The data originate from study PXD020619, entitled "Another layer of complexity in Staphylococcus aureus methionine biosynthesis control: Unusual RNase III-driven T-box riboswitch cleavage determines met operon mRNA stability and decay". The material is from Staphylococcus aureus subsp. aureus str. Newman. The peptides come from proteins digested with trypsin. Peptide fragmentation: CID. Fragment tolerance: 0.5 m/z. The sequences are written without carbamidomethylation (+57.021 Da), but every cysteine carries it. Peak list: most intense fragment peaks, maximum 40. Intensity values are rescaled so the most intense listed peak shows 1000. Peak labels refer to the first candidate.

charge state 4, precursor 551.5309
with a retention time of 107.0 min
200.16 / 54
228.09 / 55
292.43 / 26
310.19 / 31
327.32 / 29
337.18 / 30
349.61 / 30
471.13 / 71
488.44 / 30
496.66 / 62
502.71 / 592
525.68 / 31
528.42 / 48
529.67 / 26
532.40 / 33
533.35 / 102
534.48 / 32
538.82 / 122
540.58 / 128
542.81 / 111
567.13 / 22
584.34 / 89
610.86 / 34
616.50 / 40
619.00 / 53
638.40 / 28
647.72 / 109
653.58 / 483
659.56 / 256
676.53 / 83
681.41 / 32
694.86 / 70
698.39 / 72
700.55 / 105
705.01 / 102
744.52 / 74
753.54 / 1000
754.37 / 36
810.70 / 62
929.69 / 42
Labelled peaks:
200.16: a2
228.09: b2
471.13: b4
502.71: y13 3+
540.58: y14 3+
584.34: b5
619.00: y10 2+
653.58: y17-H2O 3+
659.56: y17 3+
676.53: y11 2+
681.41: b6-NH3
698.39: b6
705.01: y12 2+
753.54: y13 2+
810.70: y14 2+
Sequence: NIENLNPGDSVDHFFLVHK(+8.01)
Posterior probability: 0.99
Alternatives: none
Formula: C93[13C]6H147N25[15N]2O30
Theoretical neutral mass: 2202.0949 Da
Precursor error: -0.2 ppm
Share of listed intensity explained: 71%
Bonds covered: 7 of 18
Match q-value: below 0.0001
From protein: Cmp binding factor 1 (NWMN_1734, A0A0H3KHB0)
Species: Staphylococcus aureus
Order not fixed by the main ion series: N1-I2, E3-N4, S10-K19